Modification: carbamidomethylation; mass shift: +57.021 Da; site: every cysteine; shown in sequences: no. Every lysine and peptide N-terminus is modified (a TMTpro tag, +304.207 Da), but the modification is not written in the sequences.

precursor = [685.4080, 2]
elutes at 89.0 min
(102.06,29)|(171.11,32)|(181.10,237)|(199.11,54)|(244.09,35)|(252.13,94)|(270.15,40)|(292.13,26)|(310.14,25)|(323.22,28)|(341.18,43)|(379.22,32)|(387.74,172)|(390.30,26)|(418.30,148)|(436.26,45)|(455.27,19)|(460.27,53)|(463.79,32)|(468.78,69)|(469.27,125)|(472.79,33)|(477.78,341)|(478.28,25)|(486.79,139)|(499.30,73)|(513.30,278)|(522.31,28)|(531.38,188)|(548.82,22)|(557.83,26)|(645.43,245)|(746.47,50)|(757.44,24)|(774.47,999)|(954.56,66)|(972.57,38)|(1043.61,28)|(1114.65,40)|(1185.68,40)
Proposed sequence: GALLDPGPLGR [low]; else LISQYVWR selected as M+1 [very low]
Measured neutral mass: 1368.801 Da
Matched peaks (best match): y5 499.30; y9 2+ 469.27; b5 774.47; y9-H2O 2+ 460.27; a5 746.47; int(PGP) 252.13

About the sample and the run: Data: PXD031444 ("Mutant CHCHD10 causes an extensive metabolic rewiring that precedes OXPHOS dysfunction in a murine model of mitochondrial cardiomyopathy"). The origin of the sample is Mus musculus. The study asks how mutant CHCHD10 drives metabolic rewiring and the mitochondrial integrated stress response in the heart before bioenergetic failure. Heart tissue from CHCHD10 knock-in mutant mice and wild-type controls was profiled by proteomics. enzyme=trypsin. Recorded with HCD fragmentation (instrument: Orbitrap Fusion Lumos).